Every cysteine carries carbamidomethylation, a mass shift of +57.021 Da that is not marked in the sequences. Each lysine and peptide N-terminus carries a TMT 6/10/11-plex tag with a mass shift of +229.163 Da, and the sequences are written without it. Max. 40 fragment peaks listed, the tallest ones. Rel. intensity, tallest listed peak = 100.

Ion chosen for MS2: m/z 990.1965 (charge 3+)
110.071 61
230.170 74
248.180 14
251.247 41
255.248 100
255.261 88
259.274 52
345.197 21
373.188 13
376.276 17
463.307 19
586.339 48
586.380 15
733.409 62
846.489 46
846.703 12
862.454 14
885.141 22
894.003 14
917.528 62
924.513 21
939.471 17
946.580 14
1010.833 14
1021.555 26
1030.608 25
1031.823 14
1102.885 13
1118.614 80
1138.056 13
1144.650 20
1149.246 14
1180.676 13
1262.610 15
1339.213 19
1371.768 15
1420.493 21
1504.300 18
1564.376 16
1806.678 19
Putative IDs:
* DLQFIAIGGPTHDQQPPFQWSK 0.99
PTMs: only the fixed ones; Molecular formula: C132[13C]8H208N32[15N]2O37; Theoretical neutral mass: 2967.5649 Da; Precursor error: +0.9 ppm; Explained intensity: 50%; Cleavages seen: 12 of 21; Protein's organism: Mytilus galloprovincialis; Measured neutral mass: 2967.568 Da
Marked peaks:
110.07	imm. H
230.17	cleaved tag
345.20	b1
373.19	int(PFQ)
376.28	y1
463.31	y2
586.34	b3
733.41	b4
846.49	b5
917.53	b6
924.51	y5
1021.56	y6
1030.61	b7
1118.61	y7
1144.65	b9

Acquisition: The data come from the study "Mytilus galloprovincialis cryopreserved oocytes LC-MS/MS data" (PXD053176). The sample under study is from Mytilus galloprovincialis. Experimental condition: material: oocytes; multiplexed conditions: seawater control, DMSO 1.5 M, ethylene glycol 1.5 M, each cryoprotectant with flash freezing or monitored slow freezing; fraction: 7. Protein digestion was performed with trypsin. Instrument for these spectra: LTQ Orbitrap Elite.